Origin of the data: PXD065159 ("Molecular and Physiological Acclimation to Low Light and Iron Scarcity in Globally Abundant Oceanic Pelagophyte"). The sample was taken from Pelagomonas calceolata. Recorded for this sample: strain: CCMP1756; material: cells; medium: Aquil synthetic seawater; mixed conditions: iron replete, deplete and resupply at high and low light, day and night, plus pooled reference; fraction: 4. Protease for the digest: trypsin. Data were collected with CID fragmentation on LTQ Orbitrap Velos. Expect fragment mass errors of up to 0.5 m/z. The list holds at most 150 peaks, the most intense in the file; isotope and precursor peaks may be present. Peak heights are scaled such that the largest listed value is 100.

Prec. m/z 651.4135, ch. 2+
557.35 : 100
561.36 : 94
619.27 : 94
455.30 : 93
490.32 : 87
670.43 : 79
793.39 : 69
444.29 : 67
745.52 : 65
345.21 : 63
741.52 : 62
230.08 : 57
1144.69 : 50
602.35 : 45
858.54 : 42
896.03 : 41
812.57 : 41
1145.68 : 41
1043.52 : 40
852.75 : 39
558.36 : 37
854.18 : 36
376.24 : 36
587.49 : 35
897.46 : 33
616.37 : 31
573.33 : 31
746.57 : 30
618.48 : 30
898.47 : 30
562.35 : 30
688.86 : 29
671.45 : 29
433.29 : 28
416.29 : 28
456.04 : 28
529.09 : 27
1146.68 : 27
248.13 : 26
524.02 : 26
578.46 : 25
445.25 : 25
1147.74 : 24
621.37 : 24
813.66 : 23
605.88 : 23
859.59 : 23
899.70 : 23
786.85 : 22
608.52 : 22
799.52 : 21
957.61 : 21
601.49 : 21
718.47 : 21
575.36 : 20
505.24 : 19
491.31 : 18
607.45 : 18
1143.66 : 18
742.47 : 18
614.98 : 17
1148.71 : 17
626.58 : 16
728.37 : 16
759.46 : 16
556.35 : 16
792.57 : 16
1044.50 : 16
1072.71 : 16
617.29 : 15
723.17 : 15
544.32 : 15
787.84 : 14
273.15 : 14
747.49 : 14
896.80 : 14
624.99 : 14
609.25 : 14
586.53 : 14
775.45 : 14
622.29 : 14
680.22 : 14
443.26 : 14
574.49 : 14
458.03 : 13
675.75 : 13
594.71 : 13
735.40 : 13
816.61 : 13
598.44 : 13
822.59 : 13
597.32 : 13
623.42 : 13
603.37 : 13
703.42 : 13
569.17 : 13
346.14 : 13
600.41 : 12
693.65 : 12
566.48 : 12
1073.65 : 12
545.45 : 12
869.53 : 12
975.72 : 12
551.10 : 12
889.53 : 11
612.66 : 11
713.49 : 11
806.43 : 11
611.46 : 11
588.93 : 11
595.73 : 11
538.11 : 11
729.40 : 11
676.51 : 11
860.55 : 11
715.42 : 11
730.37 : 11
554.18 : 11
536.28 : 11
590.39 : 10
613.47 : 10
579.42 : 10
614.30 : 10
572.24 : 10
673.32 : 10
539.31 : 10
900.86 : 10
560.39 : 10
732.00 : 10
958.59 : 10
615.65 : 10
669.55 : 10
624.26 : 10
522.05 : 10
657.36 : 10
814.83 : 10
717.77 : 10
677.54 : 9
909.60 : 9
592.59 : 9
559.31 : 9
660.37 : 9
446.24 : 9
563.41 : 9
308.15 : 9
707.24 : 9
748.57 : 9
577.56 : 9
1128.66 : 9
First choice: [TMT6plex]-DVLLAAGGK[TMT6plex], probability 99%
PTMs: a TMT 6/10/11-plex tag on the N-terminus and a TMT 6/10/11-plex tag on K9
Matched intensity: 32%
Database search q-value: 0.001
Protein's organism: Pelagomonas calceolata
Precursor neutral mass: 1300.812 Da
Annotation:
ion	m/z
b(1)	345.21
y(1)	376.24
a(2) or y(2)-NH3	416.29
y(2)	433.29
b(2)	444.29
b(2) isotope	445.25
y(3)	490.32
y(3) isotope	491.31
b(3)	557.35
b(3) isotope	558.36
y(4)	561.36
y(4) isotope	562.35
b(4)	670.43
b(4) isotope	671.45
b(5)	741.52
b(5) isotope	742.47
y(6)	745.52
y(6) isotope	746.57
b(6)	812.57
b(6) isotope	813.66
y(7)	858.54
y(7) isotope	859.59
b(7)	869.53
y(8)	957.61
y(8) isotope	958.59